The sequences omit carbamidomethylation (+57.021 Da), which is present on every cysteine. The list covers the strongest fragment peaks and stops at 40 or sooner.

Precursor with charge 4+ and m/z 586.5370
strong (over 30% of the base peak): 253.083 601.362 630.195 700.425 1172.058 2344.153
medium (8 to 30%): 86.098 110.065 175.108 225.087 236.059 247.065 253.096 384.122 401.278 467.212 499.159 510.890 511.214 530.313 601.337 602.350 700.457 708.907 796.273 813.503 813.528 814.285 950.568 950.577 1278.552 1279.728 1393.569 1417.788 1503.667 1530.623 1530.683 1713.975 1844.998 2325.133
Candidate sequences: {"DHMDMPSLHSLEHLVAEIIR": 0.99}
Theoretical neutral mass: 2342.1511 Da; Explained intensity: 47%; Bond coverage: 10 of 19; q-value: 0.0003; Protein: S-ribosylhomocysteine lyase (luxS, O24931); Residues: 50-69; Observed mass: 2342.119 Da; Residues the ladder does not order: D1-H2, M3-D4, P6-S7, S10-E12, A16-R20
Peak labels: immonium L/I (86.098), b2 (253.096), b4 (499.159), b13+++ (510.890), y5 (601.362), b5 (630.195), y6 (700.425), y12++ (708.907), b7-H2O (796.273), y7 (813.528), b7 (814.285), y8 (950.577), y11 (1279.728), b12 (1393.569), b13 (1530.623), y15 (1713.975), y16 (1844.998)

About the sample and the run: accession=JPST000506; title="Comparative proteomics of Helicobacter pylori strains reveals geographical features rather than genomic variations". Sample conditions: organism: Helicobacter pylori. Proteolysis: trypsin.